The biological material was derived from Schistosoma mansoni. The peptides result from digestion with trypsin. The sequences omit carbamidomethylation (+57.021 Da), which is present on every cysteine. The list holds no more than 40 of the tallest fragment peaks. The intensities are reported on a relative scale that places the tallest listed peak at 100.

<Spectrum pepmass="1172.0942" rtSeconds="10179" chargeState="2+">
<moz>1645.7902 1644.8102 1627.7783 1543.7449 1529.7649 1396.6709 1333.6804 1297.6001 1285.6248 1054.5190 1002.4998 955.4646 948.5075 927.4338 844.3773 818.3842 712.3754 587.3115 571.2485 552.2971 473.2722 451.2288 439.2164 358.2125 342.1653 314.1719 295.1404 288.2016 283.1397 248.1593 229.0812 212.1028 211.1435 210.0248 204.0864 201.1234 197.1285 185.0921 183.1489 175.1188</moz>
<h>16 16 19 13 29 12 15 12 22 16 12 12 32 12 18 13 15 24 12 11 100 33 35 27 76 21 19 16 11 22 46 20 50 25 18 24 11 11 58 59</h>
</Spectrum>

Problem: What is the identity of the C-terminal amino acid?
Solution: Lysine, i.e. K.

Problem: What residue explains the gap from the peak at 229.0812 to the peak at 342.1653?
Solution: The match is leucine or isoleucine (L/I): gap 113.0841, residue mass 113.0841.

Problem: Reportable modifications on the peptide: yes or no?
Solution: Yes. Modification list: acetylation on the N-terminus.

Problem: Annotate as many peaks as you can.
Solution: 183.1489: int LP-CO, 211.1435: int LP, 212.1028: int NP, 229.0812: b2, 248.1593: y2, 314.1719: a3, 342.1653: b3, 358.2125: y3-H2O, 439.2164: b4, 473.2722: y4, 552.2971: b5, 587.3115: y5, 927.4338: b16-NH3 2+, 948.5075: y8, 1543.7449: y13, 1627.7783: y14-NH3, 1644.8102: y14

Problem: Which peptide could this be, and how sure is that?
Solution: (ac)-GELPIFTCQAHVFTINPQTK
Confidence: 99%

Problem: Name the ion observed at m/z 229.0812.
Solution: You are looking at b2 at m/z 229.0812, which corresponds to the first 2 residues (GE), charge 1+.

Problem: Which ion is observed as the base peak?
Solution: m/z 473.2722 represents y4, namely the last 4 residues (PQTK), charge 1+.

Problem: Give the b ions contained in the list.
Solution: b2, b3, b4 and b5.